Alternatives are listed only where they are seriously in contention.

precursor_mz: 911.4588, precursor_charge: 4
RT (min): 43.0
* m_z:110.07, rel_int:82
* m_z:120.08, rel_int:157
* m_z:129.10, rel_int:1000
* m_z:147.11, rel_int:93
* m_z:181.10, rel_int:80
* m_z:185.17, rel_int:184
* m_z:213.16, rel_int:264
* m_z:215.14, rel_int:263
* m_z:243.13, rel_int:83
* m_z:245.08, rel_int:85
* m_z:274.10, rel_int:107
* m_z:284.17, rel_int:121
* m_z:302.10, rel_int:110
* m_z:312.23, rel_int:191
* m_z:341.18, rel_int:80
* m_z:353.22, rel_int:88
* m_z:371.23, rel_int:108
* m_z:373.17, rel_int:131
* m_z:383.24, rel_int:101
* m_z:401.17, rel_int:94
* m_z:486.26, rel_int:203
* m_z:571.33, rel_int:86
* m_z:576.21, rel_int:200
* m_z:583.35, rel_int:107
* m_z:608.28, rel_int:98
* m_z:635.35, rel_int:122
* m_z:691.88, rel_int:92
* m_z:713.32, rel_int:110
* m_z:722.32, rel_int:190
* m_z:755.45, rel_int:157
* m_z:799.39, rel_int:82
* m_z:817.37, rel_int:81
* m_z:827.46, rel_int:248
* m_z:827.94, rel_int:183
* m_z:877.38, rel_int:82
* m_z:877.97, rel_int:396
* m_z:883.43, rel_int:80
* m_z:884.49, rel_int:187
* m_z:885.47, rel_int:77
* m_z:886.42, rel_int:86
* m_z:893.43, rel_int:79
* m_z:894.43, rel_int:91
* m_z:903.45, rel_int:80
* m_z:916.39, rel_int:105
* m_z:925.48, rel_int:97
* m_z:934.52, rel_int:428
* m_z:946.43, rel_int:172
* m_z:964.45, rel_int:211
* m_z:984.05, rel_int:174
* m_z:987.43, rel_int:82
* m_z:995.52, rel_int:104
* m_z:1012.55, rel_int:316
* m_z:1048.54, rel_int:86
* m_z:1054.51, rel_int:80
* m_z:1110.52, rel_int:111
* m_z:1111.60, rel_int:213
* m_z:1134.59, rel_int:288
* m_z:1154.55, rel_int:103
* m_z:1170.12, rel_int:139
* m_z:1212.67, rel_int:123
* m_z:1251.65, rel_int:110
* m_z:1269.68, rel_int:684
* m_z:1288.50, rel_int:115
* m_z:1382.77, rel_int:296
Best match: EIKW[+15.9949]DFEPTAAAGDEVITGDVIGTVQETASIVHK, probability 0.70
Explained peaks:
110.07: Imm-H
120.08: Imm-F
129.10: y1-18
147.11: y1
185.17: VI-28 internal
213.16: VI internal
215.14: a2
243.13: b2
245.08: DE internal
274.10: TGD internal
284.17: y2
302.10: GDE internal
341.18: PTAA internal
353.22: b3-18
371.23: b3
373.17: TGDV internal
383.24: y3
401.17: GDEV internal
583.35: y5
608.28: b10-18^2+
635.35: y12^2+
691.88: y13^2+
755.45: y7
817.37: b6-18
827.46: y16^2+
877.97: y17^2+
884.49: y8
934.52: y18^2+
946.43: b7-18
964.45: b7
984.05: y19^2+
995.52: y9-17
1012.55: y9
1048.54: y20^2+
1111.60: y10
1134.59: y22^2+
1170.12: y23^2+
1212.67: y11
1251.65: y12-18
1269.68: y12
1382.77: y13

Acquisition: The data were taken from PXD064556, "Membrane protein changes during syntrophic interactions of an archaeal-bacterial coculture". Species in the dataset: Nitratidesulfovibrio vulgaris str. Hildenborough and Methanococcus maripaludis S2. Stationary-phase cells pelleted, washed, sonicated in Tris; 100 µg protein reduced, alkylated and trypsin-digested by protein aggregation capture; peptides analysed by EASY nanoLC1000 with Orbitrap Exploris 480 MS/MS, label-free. Experimental condition: treatment: monoculture; material: whole cells; medium: CCMA medium, anaerobic, 37 °C; time: stationary phase. Digestion: trypsin. Instrument: Orbitrap Exploris 480; fragmentation: HCD.